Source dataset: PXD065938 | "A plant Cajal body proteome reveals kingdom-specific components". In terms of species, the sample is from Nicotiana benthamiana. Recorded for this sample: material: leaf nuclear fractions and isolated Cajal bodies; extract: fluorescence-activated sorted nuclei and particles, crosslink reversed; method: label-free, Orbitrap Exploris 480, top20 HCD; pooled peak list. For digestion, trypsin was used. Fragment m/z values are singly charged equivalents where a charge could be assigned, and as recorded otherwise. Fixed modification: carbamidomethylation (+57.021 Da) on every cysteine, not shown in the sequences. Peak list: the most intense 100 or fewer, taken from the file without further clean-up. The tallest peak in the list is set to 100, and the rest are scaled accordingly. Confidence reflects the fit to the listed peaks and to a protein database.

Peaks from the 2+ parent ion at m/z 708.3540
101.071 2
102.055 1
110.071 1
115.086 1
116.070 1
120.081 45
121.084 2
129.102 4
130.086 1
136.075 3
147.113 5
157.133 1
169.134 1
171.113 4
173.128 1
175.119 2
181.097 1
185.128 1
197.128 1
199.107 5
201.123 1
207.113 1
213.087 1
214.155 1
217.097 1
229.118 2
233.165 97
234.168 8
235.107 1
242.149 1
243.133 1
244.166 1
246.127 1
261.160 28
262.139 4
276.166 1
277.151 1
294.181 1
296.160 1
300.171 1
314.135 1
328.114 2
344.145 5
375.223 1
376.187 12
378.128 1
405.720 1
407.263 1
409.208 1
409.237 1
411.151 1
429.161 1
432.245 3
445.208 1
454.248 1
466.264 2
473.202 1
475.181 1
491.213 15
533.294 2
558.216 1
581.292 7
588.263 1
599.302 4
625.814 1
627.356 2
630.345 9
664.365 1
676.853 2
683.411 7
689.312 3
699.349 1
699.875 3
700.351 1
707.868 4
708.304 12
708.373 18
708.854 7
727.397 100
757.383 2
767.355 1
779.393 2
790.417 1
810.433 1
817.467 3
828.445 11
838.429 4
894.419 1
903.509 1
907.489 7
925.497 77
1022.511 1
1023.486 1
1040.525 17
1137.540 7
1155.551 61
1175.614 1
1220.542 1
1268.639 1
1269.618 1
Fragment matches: 147.113 = y1, 262.139 = y2, 375.223 = y3, 432.245 = y4, 533.294 = y5, 630.345 = y6, 727.397 = y7, 828.445 = y8, 925.497 = y9, 1040.525 = y10, 1155.551 = y11, 1268.639 = y12, 261.160 = b2, 376.187 = b3, 491.213 = b4, 588.263 = b5, 689.312 = b6, 129.102 = y1-H2O, 130.086 = y1-NH3, 810.433 = y8-H2O, 405.720 = y8-H2O 2+, 907.489 = y9-H2O, 454.248 = y9-H2O 2+, 1022.511 = y10-H2O, 1137.540 = y11-H2O, 625.814 = y12-H2O 2+, 473.202 = b4-H2O, 1023.486 = b10-H2O, 233.165 = a2, 699.349 = precursor-H2O 2+, 171.113 = internal-GL, 181.097 = internal-PT-H2O, 199.107 = internal-PT, 201.123 = internal-ID-CO, 213.087 = internal-DP, 229.118 = internal-ID, 296.160 = internal-PTP, 314.135 = internal-DPT, 328.114 = internal-DDP, 344.145 = internal-IDD, 429.161 = internal-DDPT, 466.264 = internal-PPTGL, 581.292 = internal-PPTGLD, 120.081 = F immonium, 121.084 = F immonium isotope, 234.168 = a2 isotope
Best candidate: FIDDPTPPTGLDK 0.99
PTMs: none; Calculated monoisotopic mass: 1414.6980 Da; Matched intensity: 84%; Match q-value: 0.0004; Protein: Photosystem II 22 kDa protein, chloroplastic (psbS1, Q2LAH0); Residues: 166-178; Neutral mass: 1414.693 Da